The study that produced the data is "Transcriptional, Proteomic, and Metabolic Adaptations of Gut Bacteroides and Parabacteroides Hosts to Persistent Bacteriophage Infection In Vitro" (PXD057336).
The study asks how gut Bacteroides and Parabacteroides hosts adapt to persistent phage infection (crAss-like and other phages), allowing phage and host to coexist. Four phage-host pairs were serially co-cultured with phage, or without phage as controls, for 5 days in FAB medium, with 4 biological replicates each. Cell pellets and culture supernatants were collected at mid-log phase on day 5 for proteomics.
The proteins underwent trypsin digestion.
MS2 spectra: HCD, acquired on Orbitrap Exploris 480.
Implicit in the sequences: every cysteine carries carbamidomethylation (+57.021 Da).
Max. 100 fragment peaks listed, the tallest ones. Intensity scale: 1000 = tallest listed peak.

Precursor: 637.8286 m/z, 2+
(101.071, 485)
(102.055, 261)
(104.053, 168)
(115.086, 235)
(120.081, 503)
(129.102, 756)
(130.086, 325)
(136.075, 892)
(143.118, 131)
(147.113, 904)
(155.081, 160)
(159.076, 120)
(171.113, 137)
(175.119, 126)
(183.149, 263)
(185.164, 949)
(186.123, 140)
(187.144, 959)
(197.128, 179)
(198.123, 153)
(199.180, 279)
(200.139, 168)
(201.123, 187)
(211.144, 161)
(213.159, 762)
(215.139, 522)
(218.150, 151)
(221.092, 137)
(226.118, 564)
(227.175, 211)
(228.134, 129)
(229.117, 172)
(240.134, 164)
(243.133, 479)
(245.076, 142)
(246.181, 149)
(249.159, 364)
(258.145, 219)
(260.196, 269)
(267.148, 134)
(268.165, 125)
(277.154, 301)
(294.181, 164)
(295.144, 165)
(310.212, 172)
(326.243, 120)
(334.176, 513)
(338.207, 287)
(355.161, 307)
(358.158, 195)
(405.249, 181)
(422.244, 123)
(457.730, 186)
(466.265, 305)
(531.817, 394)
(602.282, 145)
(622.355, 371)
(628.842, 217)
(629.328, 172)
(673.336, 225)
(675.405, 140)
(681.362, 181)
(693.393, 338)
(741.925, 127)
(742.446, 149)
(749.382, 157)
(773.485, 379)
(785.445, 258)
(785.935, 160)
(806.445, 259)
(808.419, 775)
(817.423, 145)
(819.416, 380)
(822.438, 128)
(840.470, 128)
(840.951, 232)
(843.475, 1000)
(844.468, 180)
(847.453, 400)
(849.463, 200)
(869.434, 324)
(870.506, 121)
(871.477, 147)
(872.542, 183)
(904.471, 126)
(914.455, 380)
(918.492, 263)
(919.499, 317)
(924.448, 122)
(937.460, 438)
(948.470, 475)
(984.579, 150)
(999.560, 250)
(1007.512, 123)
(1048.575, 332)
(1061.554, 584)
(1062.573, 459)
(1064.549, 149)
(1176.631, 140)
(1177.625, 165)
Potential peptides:
- (-17.03)-QILEDAGVGYVK (probable, 90%)
Modified residues: cyclisation to pyroglutamate on the N-terminus | Precursor error: -10.0 ppm | Matched intensity: 23% | Backbone bonds with an ion: 7 of 11 | Order not fixed by the main ion series: Q1-L3, G7-V8, G9-Y10
Annotation: 101.071 imm(Q); 102.055 imm(E); 129.102 y1-H2O+; 130.086 y1-NH3+; 136.075 imm(Y); 147.113 y1+; 197.128 a2+; 246.181 y2+; 310.212 a3+; 338.207 b3+; 466.265 y4+; 622.355 y6+; 693.393 y7+; 808.419 y8+; 937.460 y9+
Looks chimeric with: YLGVPLVLCNK [z=2] - 277.154 b2+; 334.176 b3+; 742.446 b7+; 843.475 y7+; 999.560 y9+